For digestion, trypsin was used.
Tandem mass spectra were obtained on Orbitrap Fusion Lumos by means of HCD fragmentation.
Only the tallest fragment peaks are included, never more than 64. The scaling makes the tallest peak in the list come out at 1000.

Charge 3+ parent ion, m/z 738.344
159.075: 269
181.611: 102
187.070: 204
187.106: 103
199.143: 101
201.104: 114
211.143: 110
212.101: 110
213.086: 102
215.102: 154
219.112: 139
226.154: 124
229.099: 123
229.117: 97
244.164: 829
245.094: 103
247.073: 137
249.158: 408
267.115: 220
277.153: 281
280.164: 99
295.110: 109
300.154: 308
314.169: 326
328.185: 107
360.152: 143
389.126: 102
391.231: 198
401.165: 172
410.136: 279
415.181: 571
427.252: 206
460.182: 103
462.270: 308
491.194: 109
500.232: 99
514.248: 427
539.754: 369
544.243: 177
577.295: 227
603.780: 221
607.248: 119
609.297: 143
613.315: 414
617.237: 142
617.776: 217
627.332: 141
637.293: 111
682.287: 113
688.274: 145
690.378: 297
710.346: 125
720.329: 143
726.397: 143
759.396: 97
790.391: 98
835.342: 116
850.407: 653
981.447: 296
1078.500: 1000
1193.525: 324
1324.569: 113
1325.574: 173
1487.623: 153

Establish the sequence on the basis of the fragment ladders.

The neutral mass of the precursor (m/z 738.344, 3+) is 2212.010 Da.

In the y series, reading runs from the C-terminus and begins at water plus a proton (19.018):
y2 244.164: +225.146 = tentatively K + P, order unknown
y3 391.231: +147.067 = F
y4 462.270: +71.039 = A
y5 577.295: +115.025 = D
y6 690.378: +113.083 = L/I
y7 850.407: +160.029 = C(+57.02)
y8 981.447: +131.040 = M
y9 1078.500: +97.053 = P
y10 1193.525: +115.025 = D
y11 1324.569: +131.044 = M
y12 1487.623: +163.054 = Y
Going from the last y ion to the whole peptide (MH+): 725.39 = a gap of unknown composition

b ladder as read from the N-terminus, with a proton (1.007) as the base:
b? 187.070: +186.063 = tentatively W, or A + D, or E + G, order unknown
b? 300.154: +113.084 = L/I
b? 415.181: +115.027 = D
b? 514.248: +99.067 = V
b? 613.315: +99.067 = V
b? 726.397: +113.082 = L/I

So far the sequence reads [186.063]LDVVLYMDPMC(+57.02)LDAF[225.146], with masses in place of the unread parts. Any L could be I.

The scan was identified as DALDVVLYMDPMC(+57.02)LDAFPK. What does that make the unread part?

186.063 Da is DA, whose residues add up to 186.064.
225.146 Da is PK, whose residues add up to 225.148.
Its calculated mass is 2212.025 Da, and the precursor gives 2212.010.

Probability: 0.99
Fragment assignments: y2 (244.164) | y3 (391.231) | y4 (462.270) | y5 (577.295) | y6 (690.378) | y7 (850.407) | y8 (981.447) | y9 (1078.500) | y9++ (539.754) | y10 (1193.525) | y11 (1324.569) | y12 (1487.623) | b2 (187.070) | b3 (300.154) | b4 (415.181) | b5 (514.248) | b6 (613.315) | b7 (726.397) | y2-H2O (226.154) | a2 (159.075) | int(DV-CO) (187.106) | int(VV) (199.143) | int(PM-CO) (201.104) | int(DP) (213.086) | int(DV) (215.102) | int(AF) (219.112) | int(PM) (229.099) | int(LD) (229.117) | int(MD) (247.073) | int(LY-CO) (249.158) | int(YM-CO) (267.115) | int(LY) (277.153) | int(YM) (295.110) | int(DVV) (314.169) | int(LDV) (328.185) | int(PMC(+57.02)) (389.126) | int(YMD) (410.136) | int(LDVV) (427.252) | int(C(+57.02)LDA) (460.182) | int(PMC(+57.02)LD) (617.237) | int(PMC(+57.02)LDA) (688.274) | y11 isotope (1325.574)